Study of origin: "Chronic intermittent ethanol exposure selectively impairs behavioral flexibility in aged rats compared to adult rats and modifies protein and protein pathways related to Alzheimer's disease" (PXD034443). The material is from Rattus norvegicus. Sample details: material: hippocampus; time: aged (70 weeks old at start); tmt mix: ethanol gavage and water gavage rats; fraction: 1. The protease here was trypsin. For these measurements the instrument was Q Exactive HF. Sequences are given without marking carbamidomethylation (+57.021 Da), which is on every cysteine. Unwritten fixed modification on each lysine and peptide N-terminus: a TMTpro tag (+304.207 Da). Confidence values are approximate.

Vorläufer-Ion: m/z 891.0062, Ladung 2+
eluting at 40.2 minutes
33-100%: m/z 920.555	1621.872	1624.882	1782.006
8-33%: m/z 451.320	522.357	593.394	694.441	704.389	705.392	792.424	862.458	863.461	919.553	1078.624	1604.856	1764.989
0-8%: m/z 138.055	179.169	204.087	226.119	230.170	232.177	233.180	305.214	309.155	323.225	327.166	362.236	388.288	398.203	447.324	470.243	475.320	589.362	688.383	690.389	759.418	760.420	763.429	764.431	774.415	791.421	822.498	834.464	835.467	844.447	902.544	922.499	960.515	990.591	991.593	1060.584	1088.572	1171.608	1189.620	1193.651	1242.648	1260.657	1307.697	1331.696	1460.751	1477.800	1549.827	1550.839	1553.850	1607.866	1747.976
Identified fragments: 451.320 y1, 522.357 y2, 593.394 y3, 694.441 y4, 822.498 y5, 919.553 y6, 990.591 y7, 362.236 b1, 475.320 b2, 589.362 b3, 704.389 b4, 791.421 b5, 862.458 b6, 844.447 b6-H2O, 447.324 a2, 763.429 a5, 834.464 a6, 309.155 internal PQT-H2O, 327.166 internal PQT, 398.203 internal APQT, 305.214 intact tag
Peptide candidates:
- GLNDSAPQTAAK (confidence 99%)
Calculated monoisotopic mass: 1779.9976 Da; Share of listed intensity explained: 25%; Measured neutral mass: 1779.998 Da; Residues whose order the peaks leave open: none